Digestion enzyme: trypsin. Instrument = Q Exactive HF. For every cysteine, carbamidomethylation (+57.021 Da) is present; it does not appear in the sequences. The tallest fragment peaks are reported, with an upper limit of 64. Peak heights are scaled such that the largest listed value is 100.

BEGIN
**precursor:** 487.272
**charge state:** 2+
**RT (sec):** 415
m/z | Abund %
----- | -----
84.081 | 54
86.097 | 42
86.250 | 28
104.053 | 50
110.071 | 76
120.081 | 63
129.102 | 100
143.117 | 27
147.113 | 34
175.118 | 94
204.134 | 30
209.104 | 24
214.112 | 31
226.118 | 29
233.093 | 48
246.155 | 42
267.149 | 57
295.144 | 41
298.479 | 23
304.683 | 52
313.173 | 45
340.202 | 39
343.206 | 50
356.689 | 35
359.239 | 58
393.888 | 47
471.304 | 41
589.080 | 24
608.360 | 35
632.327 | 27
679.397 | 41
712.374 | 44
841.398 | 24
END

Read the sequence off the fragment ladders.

Precursor (2+) at m/z 487.272: neutral mass 972.529 Da.

In the y series, reading runs from the C-terminus and begins at water plus a proton (19.018):
y1 175.118: +156.100 = R
y2 246.155: +71.037 = A
y3 343.206: +97.051 = P
y4 471.304: +128.098 = K
y5 608.360: +137.056 = H
y6 679.397: +71.037 = A
From the final y ion to the whole peptide (MH+): 294.14 = maybe F + F

Sequence with mass gaps: (294.14 Da)AHKPAR.

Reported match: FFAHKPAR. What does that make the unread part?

294.14: FF, 294.137 by calculation
Total: 972.529 Da calculated, 972.529 Da from the precursor.

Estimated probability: 0.99
Assigned peaks: 84.081 immonium K-NH3 | 110.071 immonium H | 120.081 immonium F | 175.118 y1 | 209.104 internal-AH | 246.155 y2 | 267.149 a2 | 295.144 b2 | 304.683 y5^2 | 340.202 y6^2 | 343.206 y3 | 471.304 y4 | 608.360 y5 | 679.397 y6